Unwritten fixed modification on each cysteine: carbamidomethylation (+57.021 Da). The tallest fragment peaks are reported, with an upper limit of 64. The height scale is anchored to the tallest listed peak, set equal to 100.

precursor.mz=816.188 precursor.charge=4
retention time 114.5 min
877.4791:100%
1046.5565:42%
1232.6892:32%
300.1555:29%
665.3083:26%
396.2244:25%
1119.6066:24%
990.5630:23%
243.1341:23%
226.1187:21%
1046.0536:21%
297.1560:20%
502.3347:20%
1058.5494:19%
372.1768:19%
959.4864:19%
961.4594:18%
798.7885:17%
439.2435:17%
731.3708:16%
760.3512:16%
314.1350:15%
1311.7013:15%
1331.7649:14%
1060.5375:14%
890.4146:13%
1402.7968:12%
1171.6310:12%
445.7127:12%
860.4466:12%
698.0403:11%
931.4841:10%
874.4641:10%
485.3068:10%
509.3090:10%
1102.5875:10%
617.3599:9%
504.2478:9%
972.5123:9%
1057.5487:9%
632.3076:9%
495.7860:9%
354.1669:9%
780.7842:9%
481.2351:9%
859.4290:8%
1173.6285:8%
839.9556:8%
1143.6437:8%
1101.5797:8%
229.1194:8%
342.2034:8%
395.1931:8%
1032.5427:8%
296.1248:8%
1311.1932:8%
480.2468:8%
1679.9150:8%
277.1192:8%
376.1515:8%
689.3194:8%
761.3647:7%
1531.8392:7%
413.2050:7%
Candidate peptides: none found

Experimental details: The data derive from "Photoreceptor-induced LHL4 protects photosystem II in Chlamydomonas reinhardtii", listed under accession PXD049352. Sample species: Chlamydomonas reinhardtii. Mildly lysed cells crosslinked with DMTMM, thylakoids purified and separated by BN-PAGE; LHL4 bands excised, re-crosslinked, in-gel digested; 180 min LC gradient, Orbitrap Exploris 480, stepped HCD, charge 3-8. Digestion: trypsin. MS instrument: Orbitrap Exploris 480.